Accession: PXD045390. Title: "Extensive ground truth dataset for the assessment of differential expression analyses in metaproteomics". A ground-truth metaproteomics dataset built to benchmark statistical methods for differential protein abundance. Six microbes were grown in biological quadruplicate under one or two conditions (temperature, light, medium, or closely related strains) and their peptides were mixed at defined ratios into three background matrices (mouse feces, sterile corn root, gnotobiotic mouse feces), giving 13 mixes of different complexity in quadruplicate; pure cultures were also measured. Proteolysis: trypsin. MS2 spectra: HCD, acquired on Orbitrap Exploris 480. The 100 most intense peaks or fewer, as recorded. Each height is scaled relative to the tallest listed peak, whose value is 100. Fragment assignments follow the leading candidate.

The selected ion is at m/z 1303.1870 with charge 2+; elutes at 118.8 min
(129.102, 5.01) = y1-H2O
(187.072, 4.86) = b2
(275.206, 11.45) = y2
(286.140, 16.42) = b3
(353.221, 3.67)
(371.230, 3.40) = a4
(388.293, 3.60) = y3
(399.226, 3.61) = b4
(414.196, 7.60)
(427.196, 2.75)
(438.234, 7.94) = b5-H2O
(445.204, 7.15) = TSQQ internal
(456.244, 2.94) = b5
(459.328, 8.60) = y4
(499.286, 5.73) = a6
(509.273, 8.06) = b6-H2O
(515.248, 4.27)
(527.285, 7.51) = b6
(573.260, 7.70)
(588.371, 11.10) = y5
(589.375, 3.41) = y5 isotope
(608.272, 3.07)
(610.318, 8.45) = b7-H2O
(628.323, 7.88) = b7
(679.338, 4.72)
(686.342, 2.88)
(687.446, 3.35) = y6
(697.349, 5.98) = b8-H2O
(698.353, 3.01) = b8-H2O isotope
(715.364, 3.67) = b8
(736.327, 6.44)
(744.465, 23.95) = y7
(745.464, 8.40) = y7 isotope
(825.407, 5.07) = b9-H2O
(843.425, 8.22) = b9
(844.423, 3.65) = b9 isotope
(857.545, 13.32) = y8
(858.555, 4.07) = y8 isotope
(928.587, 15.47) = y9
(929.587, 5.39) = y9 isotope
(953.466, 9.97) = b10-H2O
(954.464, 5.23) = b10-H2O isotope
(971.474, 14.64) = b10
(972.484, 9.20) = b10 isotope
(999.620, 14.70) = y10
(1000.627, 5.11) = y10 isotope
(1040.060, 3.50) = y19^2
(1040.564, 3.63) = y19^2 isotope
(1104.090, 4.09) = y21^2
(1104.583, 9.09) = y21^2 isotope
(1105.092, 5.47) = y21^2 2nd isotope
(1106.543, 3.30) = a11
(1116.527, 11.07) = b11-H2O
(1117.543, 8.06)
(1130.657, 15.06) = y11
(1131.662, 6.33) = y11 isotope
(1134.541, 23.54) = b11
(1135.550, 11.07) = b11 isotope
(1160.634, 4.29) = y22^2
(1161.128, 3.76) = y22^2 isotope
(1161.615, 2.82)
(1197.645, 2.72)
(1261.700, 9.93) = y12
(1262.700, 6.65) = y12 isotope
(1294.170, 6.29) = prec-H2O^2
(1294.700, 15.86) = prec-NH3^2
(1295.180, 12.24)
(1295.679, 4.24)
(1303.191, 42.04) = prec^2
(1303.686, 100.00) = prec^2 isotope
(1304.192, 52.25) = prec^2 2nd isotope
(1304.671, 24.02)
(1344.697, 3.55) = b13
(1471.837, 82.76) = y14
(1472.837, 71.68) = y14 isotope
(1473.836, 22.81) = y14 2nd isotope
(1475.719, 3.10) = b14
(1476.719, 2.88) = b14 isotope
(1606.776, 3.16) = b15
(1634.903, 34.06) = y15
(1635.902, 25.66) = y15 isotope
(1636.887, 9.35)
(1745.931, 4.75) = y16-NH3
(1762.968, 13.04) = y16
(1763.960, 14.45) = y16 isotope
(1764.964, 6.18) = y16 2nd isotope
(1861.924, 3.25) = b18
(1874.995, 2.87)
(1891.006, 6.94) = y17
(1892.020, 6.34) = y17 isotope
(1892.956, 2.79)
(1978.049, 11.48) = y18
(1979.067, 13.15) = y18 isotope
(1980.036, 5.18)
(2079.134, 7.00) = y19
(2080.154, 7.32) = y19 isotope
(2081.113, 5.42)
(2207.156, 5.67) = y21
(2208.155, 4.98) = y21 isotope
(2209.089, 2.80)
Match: EGVIGATSQQYPLMMAALGVEAIKK
Estimated probability: 99%
Elemental formula: C115H193N29O35S2
Intensity explained: 89%
Bonds covered: 21 of 24
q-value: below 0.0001
Measured neutral mass: 2604.359 Da